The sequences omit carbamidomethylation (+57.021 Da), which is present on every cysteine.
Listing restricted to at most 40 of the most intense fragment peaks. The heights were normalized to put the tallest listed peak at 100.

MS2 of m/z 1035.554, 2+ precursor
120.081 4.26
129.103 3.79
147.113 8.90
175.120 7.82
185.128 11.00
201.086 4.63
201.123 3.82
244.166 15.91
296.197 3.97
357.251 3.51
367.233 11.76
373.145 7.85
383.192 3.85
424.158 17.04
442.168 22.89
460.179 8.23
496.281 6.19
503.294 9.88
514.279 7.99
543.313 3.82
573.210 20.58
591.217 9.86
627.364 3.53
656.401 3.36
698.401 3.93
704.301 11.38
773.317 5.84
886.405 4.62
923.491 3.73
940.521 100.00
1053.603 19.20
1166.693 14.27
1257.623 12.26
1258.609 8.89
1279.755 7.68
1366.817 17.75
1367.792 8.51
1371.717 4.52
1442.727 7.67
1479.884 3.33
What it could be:
1) (+43.01)-GNGTSMISLIIPPKDQISR - fairly high
Calculated mass: 2069.0939 Da
Intensity explained: 64%
Bonds covered: 10 of 18
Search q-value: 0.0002
From protein: Eukaryotic peptide chain release factor subunit 1 (ETF1, P62495)
Precursor neutral mass: 2069.093 Da
Order not fixed by the main ion series: G1-T4, P12-D15, Q16-S18
Explained peaks: y1 = 175.120, y4 = 503.294, y8 = 940.521, y9 = 1053.603, y10 = 1166.693, y11 = 1279.755, y12 = 1366.817, y13 = 1479.884, b4 = 373.145, b5 = 460.179, b6 = 591.217, b7 = 704.301, y8-NH3 = 923.491, b5-H2O = 442.168, b6-H2O = 573.210, b8-H2O = 773.317, b9-H2O = 886.405, internal IS = 201.123

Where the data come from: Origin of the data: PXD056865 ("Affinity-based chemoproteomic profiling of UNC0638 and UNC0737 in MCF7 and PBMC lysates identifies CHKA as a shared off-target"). Derived from Homo sapiens. Experimental condition: strain: MCF7; material: whole cell lysate; extract: affinity pull-down on immobilised UNC0965 (biotinylated UNC0638). Digested with trypsin. Acquisition was done on Q Exactive. The software merged each recognised isotope cluster into one peak at charge 1.